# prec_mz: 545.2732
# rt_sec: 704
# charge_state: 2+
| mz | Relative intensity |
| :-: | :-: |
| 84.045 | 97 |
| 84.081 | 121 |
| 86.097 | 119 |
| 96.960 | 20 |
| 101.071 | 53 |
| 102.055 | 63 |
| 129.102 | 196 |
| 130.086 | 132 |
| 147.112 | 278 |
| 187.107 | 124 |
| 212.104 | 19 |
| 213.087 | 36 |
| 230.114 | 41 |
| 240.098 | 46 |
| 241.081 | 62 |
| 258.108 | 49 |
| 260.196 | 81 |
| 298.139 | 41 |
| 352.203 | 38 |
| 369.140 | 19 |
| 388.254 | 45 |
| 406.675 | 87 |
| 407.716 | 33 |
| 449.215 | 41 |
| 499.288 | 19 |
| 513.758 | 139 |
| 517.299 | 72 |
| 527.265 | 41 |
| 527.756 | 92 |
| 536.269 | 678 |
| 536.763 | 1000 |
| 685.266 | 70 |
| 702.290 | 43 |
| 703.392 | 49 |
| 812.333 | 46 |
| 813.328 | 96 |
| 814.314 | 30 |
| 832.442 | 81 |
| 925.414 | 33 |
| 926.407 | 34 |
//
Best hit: QEEK[Carboxymethyl]EQIK (75%)
Measured neutral mass: 1088.532 Da
Fragment assignments: 84.045 immonium E-H2O | 84.081 immonium K-NH3 | 86.097 immonium L/I | 101.071 a1 | 102.055 immonium E | 129.102 y1-H2O | 130.086 y1-NH3 | 147.112 y1 | 230.114 a2 | 240.098 b2-H2O | 241.081 b2-NH3 | 258.108 b2 | 260.196 y2 | 352.203 y5^2 | 369.140 b3-H2O | 388.254 y3 | 406.675 b6-H2O^2 | 407.716 y6-H2O^2 | 499.288 y4-H2O | 517.299 y4 | 536.269 prec-H2O^2 | 536.763 prec-NH3^2 | 685.266 b5-NH3 | 702.290 b5 | 703.392 y5 | 812.333 b6-H2O | 813.328 b6-NH3 | 832.442 y6 | 925.414 b7-H2O | 926.407 b7-NH3

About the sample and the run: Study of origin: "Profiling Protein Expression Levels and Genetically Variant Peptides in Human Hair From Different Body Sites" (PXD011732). The sample analysed here came from Homo sapiens. Protease for the digest: trypsin. Spectra were recorded on Q Exactive using HCD fragmentation.